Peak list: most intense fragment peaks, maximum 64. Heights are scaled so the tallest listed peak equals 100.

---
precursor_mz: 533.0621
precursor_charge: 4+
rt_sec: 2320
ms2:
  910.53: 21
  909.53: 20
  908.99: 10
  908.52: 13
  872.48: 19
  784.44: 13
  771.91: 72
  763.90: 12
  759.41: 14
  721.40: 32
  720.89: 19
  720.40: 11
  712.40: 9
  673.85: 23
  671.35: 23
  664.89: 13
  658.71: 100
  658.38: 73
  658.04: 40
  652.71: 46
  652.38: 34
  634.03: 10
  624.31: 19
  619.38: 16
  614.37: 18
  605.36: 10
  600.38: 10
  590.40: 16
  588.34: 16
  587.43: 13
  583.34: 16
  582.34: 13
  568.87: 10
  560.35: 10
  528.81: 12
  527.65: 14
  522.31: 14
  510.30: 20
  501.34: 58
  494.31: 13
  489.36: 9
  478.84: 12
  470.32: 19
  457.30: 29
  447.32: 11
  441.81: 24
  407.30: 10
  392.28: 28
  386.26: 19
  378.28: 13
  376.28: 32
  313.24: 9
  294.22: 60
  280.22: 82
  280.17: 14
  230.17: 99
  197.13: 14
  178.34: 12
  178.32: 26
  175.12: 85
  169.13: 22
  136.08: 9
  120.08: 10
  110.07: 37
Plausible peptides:
- [TMT6plex]-K[TMT6plex]PVVGQC[Carbamidomethyl]TIERLDR (confidence 0.99)
Mods: a TMT 6/10/11-plex tag on the N-terminus, a TMT 6/10/11-plex tag on K1 and carbamidomethylation on C7
Elemental formula: C86[13C]8H163N25[15N]2O26S
Calculated mass: 2128.2192 Da
Bonds covered: 8 of 13
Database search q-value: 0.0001
Protein: Myoferlin (MYOF, Q9NZM1)
Location: 1386-1399
Taxon: Homo sapiens
Neutral mass: 2128.219 Da
Annotated peaks:
| m/z | ion |
|---|---|
| 175.12 | y_1 +R |
| 280.17 | y_4²⁺ +RLD |
| 624.31 | y_10²⁺ |
| 673.85 | y_11²⁺ +V |
| 771.91 | y_13²⁺ +PV |
| 587.43 | b_1 +[TMT6plex]-K[TMT6plex] |
| 294.22 | b_1²⁺ |
| 392.28 | b_3²⁺ +PV |
| 441.81 | b_4²⁺ +V |
| 470.32 | b_5²⁺ +G |
| 614.37 | b_7²⁺ +QC[Carbamidomethyl] |
| 664.89 | b_8²⁺ +T |
| 652.38 | b_13³⁺ |
| 671.35 | y_5-NH3 |
| 784.44 | y_6-NH3 |
| 605.36 | b_7-H2O²⁺ |
| 528.81 | p-NH3⁴⁺ |
| 230.17 | cleaved tag |
| 652.71 | b_13³⁺ isotope |

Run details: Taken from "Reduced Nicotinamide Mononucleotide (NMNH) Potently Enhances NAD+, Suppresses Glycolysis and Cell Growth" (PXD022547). Species sampled: Homo sapiens. Recorded for this sample: material: cultured cells. The sample was digested using trypsin. How were the spectra acquired? On Orbitrap Fusion Lumos, using HCD.